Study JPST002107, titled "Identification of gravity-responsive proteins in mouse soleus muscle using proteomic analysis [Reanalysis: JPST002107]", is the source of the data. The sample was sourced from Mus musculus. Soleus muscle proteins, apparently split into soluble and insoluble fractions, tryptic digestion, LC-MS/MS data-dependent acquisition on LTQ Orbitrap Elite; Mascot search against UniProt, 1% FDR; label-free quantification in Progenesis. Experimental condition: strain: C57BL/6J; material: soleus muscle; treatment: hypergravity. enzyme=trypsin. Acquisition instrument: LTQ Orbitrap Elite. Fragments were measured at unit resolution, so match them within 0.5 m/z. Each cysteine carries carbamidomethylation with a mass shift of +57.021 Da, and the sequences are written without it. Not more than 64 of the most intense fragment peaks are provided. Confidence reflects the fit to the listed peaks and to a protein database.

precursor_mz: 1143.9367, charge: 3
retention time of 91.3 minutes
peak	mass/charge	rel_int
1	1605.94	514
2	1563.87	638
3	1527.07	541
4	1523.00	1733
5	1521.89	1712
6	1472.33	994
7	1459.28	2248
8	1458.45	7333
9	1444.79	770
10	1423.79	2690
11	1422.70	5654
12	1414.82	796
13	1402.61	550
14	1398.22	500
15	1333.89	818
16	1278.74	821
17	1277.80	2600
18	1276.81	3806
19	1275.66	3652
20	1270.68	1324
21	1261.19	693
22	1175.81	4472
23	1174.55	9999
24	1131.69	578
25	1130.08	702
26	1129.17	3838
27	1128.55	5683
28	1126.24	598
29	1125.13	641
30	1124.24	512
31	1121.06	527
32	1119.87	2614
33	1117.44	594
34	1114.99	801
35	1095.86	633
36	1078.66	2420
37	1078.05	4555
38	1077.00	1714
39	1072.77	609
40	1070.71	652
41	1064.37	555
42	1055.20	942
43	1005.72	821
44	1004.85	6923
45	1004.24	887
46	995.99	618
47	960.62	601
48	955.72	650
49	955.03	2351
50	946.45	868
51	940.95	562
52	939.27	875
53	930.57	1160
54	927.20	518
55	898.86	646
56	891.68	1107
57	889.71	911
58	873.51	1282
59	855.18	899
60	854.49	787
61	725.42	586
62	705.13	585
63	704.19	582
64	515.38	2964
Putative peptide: IHKLVIANALIEDEGEYVFTPDAYNVPLSAK
Estimated confidence: 0.90
Not ruled out: none
Formula: C158H245N37O48
Error: +0.4 ppm
Explained intensity: 57%
Protein's organism: Mus musculus
Neutral mass: 3428.788 Da
Order not shown by the fragments: I1-N8, L10-Y17, P21-A23, Y24-V26, P27-K31
Matched peaks:
mz,ion
1174.55,y11
1458.45,b26++
1004.85,b18++
1128.55,b20++
1422.70,y13
1078.05,b19++
1275.66,y12
515.38,y5
1423.79,y13 isotope
1119.87,b20-H2O++
955.03,b17++
1523.00,y14 isotope
1521.89,y14
873.51,b16++ or y8-H2O
891.68,y8
889.71,b8
946.45,b17-H2O++ or b17-NH3++
1261.19,b23-H2O++
960.62,b9
927.20,y17-H2O++